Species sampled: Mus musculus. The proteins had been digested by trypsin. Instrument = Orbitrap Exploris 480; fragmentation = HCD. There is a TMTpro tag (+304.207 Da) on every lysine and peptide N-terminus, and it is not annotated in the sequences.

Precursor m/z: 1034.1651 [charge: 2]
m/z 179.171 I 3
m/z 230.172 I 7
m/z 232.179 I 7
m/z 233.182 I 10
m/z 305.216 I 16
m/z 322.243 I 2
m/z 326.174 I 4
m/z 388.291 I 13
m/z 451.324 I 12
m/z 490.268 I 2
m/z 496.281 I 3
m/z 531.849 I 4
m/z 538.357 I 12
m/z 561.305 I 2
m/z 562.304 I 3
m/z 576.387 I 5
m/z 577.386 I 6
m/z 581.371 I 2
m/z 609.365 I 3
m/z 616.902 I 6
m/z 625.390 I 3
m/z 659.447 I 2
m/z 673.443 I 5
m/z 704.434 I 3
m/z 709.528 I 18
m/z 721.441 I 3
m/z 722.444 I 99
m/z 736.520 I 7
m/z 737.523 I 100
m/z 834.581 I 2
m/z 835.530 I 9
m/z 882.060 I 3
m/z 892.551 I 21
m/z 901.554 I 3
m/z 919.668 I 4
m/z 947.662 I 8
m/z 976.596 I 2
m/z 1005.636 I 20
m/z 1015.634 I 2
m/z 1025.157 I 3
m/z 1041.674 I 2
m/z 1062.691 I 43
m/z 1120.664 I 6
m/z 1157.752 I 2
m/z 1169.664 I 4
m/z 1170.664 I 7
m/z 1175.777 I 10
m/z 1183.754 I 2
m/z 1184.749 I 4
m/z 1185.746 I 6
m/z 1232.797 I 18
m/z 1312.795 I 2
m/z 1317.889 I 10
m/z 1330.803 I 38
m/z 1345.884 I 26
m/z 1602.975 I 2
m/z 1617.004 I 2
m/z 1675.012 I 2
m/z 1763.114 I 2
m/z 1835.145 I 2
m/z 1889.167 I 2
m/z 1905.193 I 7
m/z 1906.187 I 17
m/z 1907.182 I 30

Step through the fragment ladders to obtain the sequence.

Charge 2+ and m/z 1034.1651 put the neutral mass of the precursor at 2066.316 Da.

With water plus a proton (19.018) as the starting point, the y ladder from the C-terminus reads:
y1 451.324: +432.306 = K(+304.21)
y2 538.357: +87.033 = S
y3 625.390: +87.033 = S
y4 722.444: +97.054 = P
y5 835.530: +113.086 = L/I
y6 892.551: +57.021 = G
y7 1005.636: +113.085 = L/I
y8 1120.664: +115.028 = D
y10 1330.803: +210.139 = tentatively L/I + P, order unknown
The whole peptide (MH+) lies 736.52 above the last y ion, matching K(+304.21) with the terminal +304.21

b series, reading in from the N-terminus, initial value a proton (1.007):
b1 737.523: +736.516 = K(+304.21) with the terminal +304.21
b2 834.581: +97.058 = P
b3 947.662: +113.081 = L/I
b4 1062.691: +115.029 = D
b5 1175.777: +113.086 = L/I
b6 1232.797: +57.020 = G
b7 1345.884: +113.087 = L/I
b? 1617.004: +271.120 = tentatively D + R, order unknown
Subtract the last b ion from the whole peptide (MH+, less water): 432.31 = K(+304.21)

The peptide KPLDIGLPSSK is the match, with a theoretical mass of 2066.292 Da. The mass differences alone cannot distinguish L from I.

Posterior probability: 99%
Fragment matches: 305.216 = cleaved tag, 326.174 = internal-PLD, 451.324 = y1, 496.281 = internal-PLDIG, 538.357 = y2, 609.365 = internal-PLDIGL, 616.902 = b6^2, 625.390 = y3, 673.443 = b7^2, 704.434 = y4-18, 709.528 = a1, 722.444 = y4, 737.523 = b1, 834.581 = b2, 835.530 = y5, 892.551 = y6, 919.668 = a3, 947.662 = b3, 1005.636 = y7, 1025.157 = p-18^2, 1062.691 = b4, 1120.664 = y8, 1175.777 = b5, 1232.797 = b6, 1312.795 = y10-18, 1317.889 = a7, 1330.803 = y10, 1345.884 = b7, 1617.004 = b10